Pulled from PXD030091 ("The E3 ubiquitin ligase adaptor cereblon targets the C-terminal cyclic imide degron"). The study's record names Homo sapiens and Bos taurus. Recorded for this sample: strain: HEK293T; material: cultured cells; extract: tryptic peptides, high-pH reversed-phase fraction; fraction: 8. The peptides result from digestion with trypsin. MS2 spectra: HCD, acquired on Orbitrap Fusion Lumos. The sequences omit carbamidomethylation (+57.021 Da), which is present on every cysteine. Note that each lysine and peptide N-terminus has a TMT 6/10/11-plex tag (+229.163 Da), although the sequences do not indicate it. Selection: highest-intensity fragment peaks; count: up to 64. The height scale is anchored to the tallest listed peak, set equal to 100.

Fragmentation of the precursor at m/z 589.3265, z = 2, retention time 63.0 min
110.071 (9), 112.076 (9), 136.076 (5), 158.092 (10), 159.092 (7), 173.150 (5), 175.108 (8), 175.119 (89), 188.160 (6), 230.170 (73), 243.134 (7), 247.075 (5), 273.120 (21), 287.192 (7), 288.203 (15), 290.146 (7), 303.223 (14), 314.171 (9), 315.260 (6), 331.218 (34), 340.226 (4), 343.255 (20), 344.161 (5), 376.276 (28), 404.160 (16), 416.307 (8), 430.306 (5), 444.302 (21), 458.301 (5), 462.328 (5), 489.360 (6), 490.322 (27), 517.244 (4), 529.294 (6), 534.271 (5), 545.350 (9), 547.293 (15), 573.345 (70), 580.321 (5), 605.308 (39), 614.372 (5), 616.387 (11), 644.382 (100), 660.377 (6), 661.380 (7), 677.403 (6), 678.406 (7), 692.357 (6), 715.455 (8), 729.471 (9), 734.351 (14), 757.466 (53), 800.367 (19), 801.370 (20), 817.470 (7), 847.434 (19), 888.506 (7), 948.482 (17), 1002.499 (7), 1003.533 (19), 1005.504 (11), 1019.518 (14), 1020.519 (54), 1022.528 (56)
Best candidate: TIEALMDR
Confidence: 50%
Could also be: TLEALMDR, 50%
Labelled peaks for the leading candidate:
110.071 9 ?
112.076 9 ?
136.076 5 ?
158.092 10 y1-17
159.092 7 ?
173.150 5 ?
175.108 8 ?
175.119 89 y1
188.160 6 ?
230.170 73 cleaved tag
243.134 7 internal-IE
247.075 5 internal-MD
273.120 21 y2-17
287.192 7 ?
288.203 15 ?
290.146 7 y2
303.223 14 a1
314.171 9 internal-IEA
315.260 6 ?
331.218 34 b1
340.226 4 ?
343.255 20 ?
344.161 5 ?
376.276 28 ?
404.160 16 y3-17
416.307 8 a2
430.306 5 ?
444.302 21 b2
458.301 5 ?
462.328 5 ?
489.360 6 ?
490.322 27 ?
517.244 4 y4-17
529.294 6 ?
534.271 5 y4
545.350 9 a3
547.293 15 ?
573.345 70 b3
580.321 5 precursor-18^2
605.308 39 y5
614.372 5 ?
616.387 11 a4
644.382 100 b4
660.377 6 ?
661.380 7 ?
677.403 6 ?
678.406 7 ?
692.357 6 ?
715.455 8 ?
729.471 9 a5
734.351 14 y6
757.466 53 b5
800.367 19 ?
801.370 20 ?
817.470 7 ?
847.434 19 y7
888.506 7 b6
948.482 17 ?
1002.499 7 ?
1003.533 19 b7
1005.504 11 ?
1019.518 14 ?
1020.519 54 ?
1022.528 56 ?